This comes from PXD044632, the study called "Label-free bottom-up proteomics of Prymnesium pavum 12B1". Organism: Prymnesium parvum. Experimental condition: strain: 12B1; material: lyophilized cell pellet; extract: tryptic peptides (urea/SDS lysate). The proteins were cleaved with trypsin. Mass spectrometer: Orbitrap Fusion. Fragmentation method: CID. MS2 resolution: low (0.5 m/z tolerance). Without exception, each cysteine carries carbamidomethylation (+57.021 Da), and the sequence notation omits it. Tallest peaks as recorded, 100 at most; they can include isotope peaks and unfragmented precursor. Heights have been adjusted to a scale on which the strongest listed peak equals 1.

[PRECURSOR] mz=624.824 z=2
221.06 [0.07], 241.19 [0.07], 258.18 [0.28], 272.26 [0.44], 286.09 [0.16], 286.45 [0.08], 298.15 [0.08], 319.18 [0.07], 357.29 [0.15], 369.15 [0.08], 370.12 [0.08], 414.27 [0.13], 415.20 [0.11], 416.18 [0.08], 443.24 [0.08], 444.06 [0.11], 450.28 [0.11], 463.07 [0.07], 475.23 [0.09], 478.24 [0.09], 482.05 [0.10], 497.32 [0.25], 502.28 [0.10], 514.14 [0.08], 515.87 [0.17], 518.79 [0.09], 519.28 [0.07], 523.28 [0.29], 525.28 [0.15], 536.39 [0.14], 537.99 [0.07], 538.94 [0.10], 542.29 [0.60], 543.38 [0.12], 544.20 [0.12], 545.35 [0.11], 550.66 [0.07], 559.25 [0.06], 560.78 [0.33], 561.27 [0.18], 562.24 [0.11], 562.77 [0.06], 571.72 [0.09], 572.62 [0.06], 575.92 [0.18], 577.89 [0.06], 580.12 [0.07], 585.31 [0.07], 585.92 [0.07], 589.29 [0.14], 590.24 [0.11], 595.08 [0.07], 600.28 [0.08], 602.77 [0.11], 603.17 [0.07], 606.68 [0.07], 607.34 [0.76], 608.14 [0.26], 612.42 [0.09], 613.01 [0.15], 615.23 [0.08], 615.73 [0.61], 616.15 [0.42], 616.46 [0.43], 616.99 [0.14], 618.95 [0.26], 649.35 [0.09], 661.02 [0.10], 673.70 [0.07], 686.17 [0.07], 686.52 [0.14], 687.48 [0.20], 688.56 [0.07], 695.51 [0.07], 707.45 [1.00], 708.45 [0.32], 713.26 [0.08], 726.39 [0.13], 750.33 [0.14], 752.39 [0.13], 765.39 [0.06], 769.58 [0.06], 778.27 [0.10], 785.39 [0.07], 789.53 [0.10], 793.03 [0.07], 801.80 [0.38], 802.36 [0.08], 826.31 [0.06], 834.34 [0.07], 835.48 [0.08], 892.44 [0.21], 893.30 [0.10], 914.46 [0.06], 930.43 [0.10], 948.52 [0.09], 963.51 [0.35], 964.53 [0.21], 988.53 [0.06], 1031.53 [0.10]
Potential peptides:
  WVAGQPSPGPPR (confidence 0.99)
PTMs: none
Molecular formula: C57H85N17O15
Bond coverage: 7 of 11
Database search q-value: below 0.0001
Peak assignments:
y7 707.45
parent-H2O^2 615.73
b5 542.29
y2 272.26
y10 963.51
y7 13C 708.45
y5 523.28
a2 258.18
y10 13C 964.53
y9 892.44
b2 286.09
b5-NH3 525.28
b3 357.29
b7 726.39
b4 414.27
b5 13C 543.38
y9 13C 893.30
y8 835.48
y3 369.15